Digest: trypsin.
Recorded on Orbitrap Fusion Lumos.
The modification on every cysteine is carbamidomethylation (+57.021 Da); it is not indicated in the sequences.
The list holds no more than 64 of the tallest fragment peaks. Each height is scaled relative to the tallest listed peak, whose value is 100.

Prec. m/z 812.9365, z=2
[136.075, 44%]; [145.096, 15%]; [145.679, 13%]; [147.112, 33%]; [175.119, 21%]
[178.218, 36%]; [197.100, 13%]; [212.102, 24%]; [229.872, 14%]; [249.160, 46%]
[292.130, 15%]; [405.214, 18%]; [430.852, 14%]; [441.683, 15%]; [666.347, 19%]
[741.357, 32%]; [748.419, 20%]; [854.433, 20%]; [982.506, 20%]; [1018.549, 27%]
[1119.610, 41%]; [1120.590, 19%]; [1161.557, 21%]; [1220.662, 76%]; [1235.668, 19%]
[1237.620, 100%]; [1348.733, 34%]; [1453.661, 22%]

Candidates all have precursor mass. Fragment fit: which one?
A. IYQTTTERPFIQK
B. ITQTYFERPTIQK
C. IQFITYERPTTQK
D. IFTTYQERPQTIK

A (IYQTTTERPFIQK). Looking at matched b and y ions, we get 6 for A, 3 for B, 1 for C and 1 for D.

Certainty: 0.99
Fragment annotation: imm(Y) at 136.08; y1 at 147.11; a2 at 249.16; YQ internal at 292.13; b3 at 405.21; y11-NH3++ at 666.35; y9 at 1119.61; y10 at 1220.66; b10 at 1237.62; y11 at 1348.73